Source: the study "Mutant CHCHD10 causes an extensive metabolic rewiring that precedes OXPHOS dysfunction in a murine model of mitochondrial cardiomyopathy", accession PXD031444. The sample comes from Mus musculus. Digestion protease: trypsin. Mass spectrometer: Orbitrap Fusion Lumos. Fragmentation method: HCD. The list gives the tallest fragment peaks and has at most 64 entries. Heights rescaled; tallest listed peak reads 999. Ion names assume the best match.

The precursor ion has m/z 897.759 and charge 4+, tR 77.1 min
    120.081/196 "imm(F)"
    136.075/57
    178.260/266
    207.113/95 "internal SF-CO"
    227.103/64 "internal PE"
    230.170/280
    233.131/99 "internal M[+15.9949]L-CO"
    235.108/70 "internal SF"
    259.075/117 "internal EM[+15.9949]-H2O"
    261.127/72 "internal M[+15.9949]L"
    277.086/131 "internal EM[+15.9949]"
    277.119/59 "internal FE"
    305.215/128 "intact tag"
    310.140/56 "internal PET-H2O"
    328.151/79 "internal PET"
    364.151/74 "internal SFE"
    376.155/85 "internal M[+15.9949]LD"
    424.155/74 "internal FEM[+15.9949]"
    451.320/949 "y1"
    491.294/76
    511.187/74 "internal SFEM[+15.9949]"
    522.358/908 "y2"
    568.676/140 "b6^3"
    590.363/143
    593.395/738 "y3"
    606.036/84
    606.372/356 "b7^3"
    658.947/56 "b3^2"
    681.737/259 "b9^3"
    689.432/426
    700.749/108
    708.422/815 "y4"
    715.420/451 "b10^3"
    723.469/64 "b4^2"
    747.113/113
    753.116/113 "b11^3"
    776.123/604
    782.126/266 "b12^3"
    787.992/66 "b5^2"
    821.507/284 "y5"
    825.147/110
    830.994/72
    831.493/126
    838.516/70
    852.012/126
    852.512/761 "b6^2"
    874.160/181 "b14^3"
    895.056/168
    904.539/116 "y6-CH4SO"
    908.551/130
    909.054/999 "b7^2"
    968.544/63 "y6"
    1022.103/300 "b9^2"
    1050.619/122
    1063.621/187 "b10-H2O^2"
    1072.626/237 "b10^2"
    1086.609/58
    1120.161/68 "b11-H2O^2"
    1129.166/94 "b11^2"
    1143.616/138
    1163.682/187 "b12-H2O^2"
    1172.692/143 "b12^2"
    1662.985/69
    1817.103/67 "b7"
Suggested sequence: [+304.2071]-FK[+304.2071]K[+304.2071]EEEIPETISFEM[+15.9949]LDAAK[+304.2071] (prob. 0.99)
Mods: a TMTpro tag on the N-terminus, a TMTpro tag on K2, a TMTpro tag on K3, oxidation on M15 and a TMTpro tag on K20
Bond coverage: 15 of 19
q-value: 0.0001
Observed mass: 3587.007 Da